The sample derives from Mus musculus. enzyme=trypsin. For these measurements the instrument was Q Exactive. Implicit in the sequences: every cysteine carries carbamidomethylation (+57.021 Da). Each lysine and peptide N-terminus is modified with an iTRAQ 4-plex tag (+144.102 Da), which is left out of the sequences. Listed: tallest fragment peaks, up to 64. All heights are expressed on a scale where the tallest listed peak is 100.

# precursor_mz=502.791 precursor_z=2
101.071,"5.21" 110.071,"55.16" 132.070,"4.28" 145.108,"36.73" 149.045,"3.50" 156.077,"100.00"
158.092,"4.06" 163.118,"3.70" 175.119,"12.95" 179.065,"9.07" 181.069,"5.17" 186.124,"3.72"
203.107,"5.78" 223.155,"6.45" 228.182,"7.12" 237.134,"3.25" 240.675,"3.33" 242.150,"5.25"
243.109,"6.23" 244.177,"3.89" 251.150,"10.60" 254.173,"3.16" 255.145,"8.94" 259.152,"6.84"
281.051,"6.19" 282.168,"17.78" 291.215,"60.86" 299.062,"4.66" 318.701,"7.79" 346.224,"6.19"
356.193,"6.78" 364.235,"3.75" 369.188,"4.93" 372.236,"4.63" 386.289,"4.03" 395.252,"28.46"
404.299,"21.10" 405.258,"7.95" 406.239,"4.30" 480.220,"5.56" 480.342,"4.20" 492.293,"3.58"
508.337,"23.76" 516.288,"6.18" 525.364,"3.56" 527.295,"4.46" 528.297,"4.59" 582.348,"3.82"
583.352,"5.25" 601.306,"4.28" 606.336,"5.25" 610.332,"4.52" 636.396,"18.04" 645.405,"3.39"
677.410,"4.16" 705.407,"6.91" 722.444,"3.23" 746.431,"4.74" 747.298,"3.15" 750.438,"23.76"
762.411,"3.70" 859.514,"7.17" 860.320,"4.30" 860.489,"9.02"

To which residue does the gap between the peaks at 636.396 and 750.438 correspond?
The residue matching the gap of 114.042 is asparagine (N), residue mass 114.043.

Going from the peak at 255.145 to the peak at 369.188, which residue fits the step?
The gap amounts to 114.043; the matching residue is asparagine (N) at residue mass 114.043.

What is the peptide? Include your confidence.
HLLQNVH (0.99)

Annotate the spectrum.
ion	m/z
y1+	156.08
imm(H)	110.07
tag ion	145.11
b2+	395.25
b3+	508.34
b5+	750.44
b4+	636.40
b1+	282.17
y2+	255.15
b4++	318.70
int LQN	356.19
int QN	243.11
y4-NH3+	480.22
int LQ	242.15
imm(Q)	101.07
y3+	369.19
y5+	610.33
a3+	480.34
y2-H2O+	237.13
a5+	722.44
a1+	254.17